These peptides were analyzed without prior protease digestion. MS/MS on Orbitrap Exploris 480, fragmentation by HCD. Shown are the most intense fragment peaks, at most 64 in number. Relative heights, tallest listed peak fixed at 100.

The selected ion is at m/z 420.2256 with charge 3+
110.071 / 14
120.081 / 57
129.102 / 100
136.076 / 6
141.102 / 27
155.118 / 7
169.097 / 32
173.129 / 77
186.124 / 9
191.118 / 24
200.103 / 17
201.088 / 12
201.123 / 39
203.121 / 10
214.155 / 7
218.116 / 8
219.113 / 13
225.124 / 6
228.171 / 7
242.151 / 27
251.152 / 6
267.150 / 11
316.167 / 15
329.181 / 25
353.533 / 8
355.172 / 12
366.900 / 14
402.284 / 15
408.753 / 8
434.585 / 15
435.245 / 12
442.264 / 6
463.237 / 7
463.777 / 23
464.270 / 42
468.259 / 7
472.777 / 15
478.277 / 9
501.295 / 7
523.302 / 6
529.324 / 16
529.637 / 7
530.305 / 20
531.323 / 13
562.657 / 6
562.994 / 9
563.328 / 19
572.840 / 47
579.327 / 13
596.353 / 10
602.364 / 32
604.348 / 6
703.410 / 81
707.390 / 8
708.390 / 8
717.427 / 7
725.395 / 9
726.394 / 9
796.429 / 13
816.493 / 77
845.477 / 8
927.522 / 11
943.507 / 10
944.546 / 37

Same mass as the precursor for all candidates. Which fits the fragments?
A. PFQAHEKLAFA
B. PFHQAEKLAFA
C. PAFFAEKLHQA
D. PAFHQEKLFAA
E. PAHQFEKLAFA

Final answer: C, PAFFAEKLHQA. Number of matched b and y ions: 0 for A, 0 for B, 10 for C, 3 for D and 1 for E.

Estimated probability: 0.99
What each peak is: 110.071 imm H | 120.081 imm F | 141.102 a2 | 169.097 b2 | 200.103 y2-H2O | 201.088 y2-NH3 | 218.116 y2 | 316.167 b3 | 329.181 AEK internal | 355.172 y3 | 463.237 b4 | 468.259 y4 | 579.327 y5-NH3 | 596.353 y5 | 707.390 y6-H2O | 725.395 y6 | 796.429 y7 | 943.507 y8
Probable second peptide in the scan: ISLQLTAEKRV, charge 3, m/z 419.92; its peaks: 201.123 b2 | 402.284 y3 | 442.264 b4 | 531.323 y4 | 602.364 y5 | 703.410 y6 | 816.493 y7